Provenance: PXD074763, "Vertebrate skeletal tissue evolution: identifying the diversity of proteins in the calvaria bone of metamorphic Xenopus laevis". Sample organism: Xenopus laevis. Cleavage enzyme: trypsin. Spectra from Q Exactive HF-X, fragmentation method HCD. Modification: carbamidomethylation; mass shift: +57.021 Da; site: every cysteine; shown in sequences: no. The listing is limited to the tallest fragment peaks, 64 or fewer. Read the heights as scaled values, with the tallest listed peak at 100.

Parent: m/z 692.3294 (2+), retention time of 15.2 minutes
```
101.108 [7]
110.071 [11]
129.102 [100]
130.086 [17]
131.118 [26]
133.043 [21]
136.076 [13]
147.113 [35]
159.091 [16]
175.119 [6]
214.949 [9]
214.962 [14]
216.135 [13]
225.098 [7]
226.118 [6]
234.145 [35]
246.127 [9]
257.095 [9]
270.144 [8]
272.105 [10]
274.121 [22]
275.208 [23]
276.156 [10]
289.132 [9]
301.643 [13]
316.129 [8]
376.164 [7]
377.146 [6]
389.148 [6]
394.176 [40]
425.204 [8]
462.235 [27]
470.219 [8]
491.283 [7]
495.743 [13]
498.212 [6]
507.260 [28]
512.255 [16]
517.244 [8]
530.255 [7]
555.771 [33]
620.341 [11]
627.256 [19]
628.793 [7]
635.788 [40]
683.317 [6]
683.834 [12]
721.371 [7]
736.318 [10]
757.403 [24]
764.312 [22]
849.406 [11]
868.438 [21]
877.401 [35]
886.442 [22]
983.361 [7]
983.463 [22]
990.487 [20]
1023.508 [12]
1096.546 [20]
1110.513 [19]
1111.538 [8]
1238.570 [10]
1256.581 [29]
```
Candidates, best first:
1. LCSHEHLLCSK - 99%
Modified residues: only the fixed ones
Matched intensity: 64%
Bond coverage: 10 of 10
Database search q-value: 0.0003
Protein match: Cochlin (coch.L, A0A1L8FAX6)
What each peak is:
```
101.108 [7] = Imm-K
110.071 [11] = Imm-H
129.102 [100] = y1-H2O
130.086 [17] = y1-NH3
131.118 [26] = n/a
133.043 [21] = Imm-C(cam)
136.076 [13] = n/a
147.113 [35] = y1
159.091 [16] = n/a
175.119 [6] = n/a
214.949 [9] = n/a
214.962 [14] = n/a
216.135 [13] = y2-H2O
225.098 [7] = int(SH)
226.118 [6] = n/a
234.145 [35] = y2
246.127 [9] = a2
257.095 [9] = n/a
270.144 [8] = n/a
272.105 [10] = n/a
274.121 [22] = b2
275.208 [23] = n/a
276.156 [10] = n/a
289.132 [9] = n/a
301.643 [13] = n/a
316.129 [8] = n/a
376.164 [7] = y3-H2O
377.146 [6] = y3-NH3
389.148 [6] = n/a
394.176 [40] = y3
425.204 [8] = n/a
462.235 [27] = n/a
470.219 [8] = a4
491.283 [7] = n/a
495.743 [13] = b8++
498.212 [6] = b4
507.260 [28] = y4
512.255 [16] = y8++
517.244 [8] = n/a
530.255 [7] = n/a
555.771 [33] = y9++
620.341 [11] = y5
627.256 [19] = b5
628.793 [7] = n/a
635.788 [40] = y10++
683.317 [6] = prec-H2O++
683.834 [12] = n/a
721.371 [7] = n/a
736.318 [10] = a6
757.403 [24] = y6
764.312 [22] = b6
849.406 [11] = a7
868.438 [21] = y7-H2O
877.401 [35] = b7
886.442 [22] = y7
983.361 [7] = n/a
983.463 [22] = n/a
990.487 [20] = b8
1023.508 [12] = y8
1096.546 [20] = n/a
1110.513 [19] = n/a
1111.538 [8] = n/a
1238.570 [10] = n/a
1256.581 [29] = n/a
```